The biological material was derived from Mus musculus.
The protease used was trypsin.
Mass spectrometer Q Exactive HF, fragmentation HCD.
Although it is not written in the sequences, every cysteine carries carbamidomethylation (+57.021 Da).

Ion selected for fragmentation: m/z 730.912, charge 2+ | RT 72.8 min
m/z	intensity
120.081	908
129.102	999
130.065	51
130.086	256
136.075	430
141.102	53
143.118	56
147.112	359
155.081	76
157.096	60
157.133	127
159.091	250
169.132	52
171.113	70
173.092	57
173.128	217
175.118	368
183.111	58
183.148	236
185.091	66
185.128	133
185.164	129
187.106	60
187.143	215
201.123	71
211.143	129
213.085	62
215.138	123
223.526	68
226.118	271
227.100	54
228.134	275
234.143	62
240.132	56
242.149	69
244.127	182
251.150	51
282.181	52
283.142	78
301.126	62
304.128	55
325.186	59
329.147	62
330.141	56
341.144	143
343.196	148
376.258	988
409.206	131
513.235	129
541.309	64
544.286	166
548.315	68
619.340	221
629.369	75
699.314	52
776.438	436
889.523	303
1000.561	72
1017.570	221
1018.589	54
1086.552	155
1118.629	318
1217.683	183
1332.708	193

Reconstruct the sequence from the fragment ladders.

With m/z 730.912 and charge 2+, the precursor has a neutral mass of 1459.809 Da.

From a start of water plus a proton (19.018), the y ions read from the C-terminal end:
y1 175.118: +156.100 = R
y? 629.369: +454.251 = a stretch of undetermined residues
y? 776.438: +147.069 = F
y? 889.523: +113.085 = L/I
y? 1017.570: +128.047 = Q
y? 1118.629: +101.059 = T
y? 1217.683: +99.054 = V
y? 1332.708: +115.025 = D
The gap from the last y ion to the whole peptide (MH+) is 128.11, which corresponds to K

From a start of one proton (1.007), the b ions read from the N-terminal end:
b2 244.127: +243.120 = a gap consistent with D + K, or G + W, or R + S
b3 343.196: +99.069 = V

Reading, N- to C-terminus: KDVTQLF(454.251 Da)R (unresolved stretches are given as masses). L = Leu or Ile.

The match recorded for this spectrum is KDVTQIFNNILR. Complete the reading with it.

454.251: NNIL, 454.254 by calculation
Calculated mass 1459.815 Da; observed 1459.809 Da.

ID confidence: 99%
Matched peaks: 120.081 [imm. F], 175.118 [y1+], 226.118 [b2-H2O+], 227.100 [b2-NH3+], 244.127 [b2+], 325.186 [b3-H2O+], 343.196 [b3+], 629.369 [y5+], 776.438 [y6+], 889.523 [y7+], 1000.561 [y8-NH3+], 1017.570 [y8+], 1118.629 [y9+], 1217.683 [y10+], 1332.708 [y11+]